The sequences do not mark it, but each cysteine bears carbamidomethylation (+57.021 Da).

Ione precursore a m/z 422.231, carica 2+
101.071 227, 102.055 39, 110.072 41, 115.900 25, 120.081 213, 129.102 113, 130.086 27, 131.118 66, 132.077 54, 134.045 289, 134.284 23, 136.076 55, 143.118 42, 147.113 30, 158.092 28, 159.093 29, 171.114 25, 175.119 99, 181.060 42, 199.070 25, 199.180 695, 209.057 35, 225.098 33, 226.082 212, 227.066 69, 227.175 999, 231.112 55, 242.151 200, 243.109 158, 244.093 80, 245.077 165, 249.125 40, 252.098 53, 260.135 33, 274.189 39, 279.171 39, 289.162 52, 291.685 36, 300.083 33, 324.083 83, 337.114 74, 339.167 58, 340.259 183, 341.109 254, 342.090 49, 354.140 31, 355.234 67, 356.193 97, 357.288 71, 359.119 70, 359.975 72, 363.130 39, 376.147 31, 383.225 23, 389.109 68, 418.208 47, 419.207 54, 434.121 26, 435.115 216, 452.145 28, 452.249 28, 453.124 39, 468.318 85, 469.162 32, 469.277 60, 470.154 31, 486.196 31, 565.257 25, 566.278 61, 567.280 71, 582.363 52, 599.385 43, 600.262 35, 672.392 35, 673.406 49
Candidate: LLIQNQD - 45%; alternatively ILIQNQD - 45%
Leucine and isoleucine cannot be told apart here.
Peak assignments (top candidate):
  134.045 y1
  376.147 y3
  227.175 b2
  340.259 b3
  468.318 b4
  582.363 b5
  244.093 y2-H2O
  245.077 y2-NH3
  359.119 y3-NH3
  486.196 y4-H2O
  600.262 y5-NH3
  199.180 a2
  355.234 internal-LIQ
  356.193 internal-IQN
  469.277 internal-LIQN
  101.071 immonium Q

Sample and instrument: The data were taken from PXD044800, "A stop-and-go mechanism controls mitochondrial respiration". Organism(s): Saccharomyces cerevisiae. Experimental condition: material: mitochondria. Proteins were proteolysed with trypsin. Note that the instrument was Orbitrap Exploris 480.